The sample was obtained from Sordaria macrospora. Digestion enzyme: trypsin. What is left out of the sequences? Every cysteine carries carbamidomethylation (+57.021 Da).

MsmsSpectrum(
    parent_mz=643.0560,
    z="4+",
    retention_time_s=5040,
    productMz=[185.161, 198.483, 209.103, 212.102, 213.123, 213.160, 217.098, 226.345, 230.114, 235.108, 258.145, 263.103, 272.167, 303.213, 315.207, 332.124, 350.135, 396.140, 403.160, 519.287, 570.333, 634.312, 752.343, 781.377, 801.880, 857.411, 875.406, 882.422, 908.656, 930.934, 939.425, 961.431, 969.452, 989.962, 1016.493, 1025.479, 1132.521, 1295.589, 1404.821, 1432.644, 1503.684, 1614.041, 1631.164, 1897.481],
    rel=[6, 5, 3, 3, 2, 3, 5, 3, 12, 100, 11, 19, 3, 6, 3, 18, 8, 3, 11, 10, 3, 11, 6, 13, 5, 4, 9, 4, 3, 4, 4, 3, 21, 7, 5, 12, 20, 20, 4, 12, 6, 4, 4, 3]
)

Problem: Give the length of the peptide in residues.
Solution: The peptide has 22 residues.

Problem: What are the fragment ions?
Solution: y2 +RK 303.213 | y4 +TD 519.287 | y5 +D 634.312 | y6 +F 781.377 | y7 +T 882.422 | y8 +S 969.452 | y9 +Y 1132.521 | y10 +Y 1295.589 | y11 +H 1432.644 | y12 +A 1503.684 | y12++ 752.343 | y13++ +V 801.880 | y14++ +F 875.406 | y16++ +TQ 989.962 | y17++ +A 1025.479 | b2 +DF 263.103 | b3 +S 350.135 | y15-NH3++ 930.934 | y17-H2O++ 1016.493 | b3-H2O 332.124 | b4-H2O 403.160 | a2 235.108 | internal AH 209.103 | internal TQ-H2O 212.102 | internal TQ 230.114 | internal SAV 258.145

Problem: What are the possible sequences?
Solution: DFSAVATQFVAHYYSTFDTDRK (confidence 0.99)

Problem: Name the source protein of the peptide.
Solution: Nuclear transport factor 2 (SMACR_03394, A0A8S8ZU32), residues 4 to 25.

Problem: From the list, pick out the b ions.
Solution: b2 and b3.